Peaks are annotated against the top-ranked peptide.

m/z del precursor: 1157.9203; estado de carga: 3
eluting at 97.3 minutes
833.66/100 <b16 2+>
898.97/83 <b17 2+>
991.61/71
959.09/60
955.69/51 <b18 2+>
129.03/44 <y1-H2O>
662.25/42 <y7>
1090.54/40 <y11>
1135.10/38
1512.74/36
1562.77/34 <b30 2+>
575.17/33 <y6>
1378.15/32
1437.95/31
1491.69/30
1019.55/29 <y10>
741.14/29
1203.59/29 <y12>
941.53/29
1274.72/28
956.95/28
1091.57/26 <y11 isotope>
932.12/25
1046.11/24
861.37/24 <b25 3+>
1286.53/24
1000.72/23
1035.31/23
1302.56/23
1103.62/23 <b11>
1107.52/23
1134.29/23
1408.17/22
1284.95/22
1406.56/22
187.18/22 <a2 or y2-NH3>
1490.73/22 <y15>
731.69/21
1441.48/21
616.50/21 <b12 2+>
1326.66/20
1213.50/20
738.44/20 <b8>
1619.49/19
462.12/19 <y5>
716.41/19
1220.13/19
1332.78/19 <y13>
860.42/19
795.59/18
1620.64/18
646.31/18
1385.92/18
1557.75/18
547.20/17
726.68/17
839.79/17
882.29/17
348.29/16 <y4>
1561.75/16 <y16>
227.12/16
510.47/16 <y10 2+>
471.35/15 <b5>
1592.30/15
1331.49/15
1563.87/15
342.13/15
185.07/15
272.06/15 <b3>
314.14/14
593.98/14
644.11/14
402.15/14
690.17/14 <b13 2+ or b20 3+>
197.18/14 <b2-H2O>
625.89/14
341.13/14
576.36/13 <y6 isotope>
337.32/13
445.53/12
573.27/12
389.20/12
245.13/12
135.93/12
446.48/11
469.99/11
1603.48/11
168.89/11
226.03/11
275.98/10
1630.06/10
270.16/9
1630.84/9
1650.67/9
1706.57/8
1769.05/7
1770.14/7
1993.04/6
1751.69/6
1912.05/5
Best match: TIGAKPVAHIDQFTADMLASAELAEEVSLNGSGK with an M+1 precursor 70%; or TIGAKPVAHIDQ[Deamidated]FTADMLASAELAEEVSLNGSGK 10%
The 1 Da shift has two readings: isotope or deamidation.
Organism: Xenopus laevis

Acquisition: The sample material stems from Xenopus laevis. Sample details: material: egg extract; extract: biotinylated H3.3 N-terminal tail peptide pull-down, streptavidin beads. Proteins were proteolysed with trypsin. Measured on Orbitrap Fusion (HCD). Fragment m/z values are accurate only to about 0.5.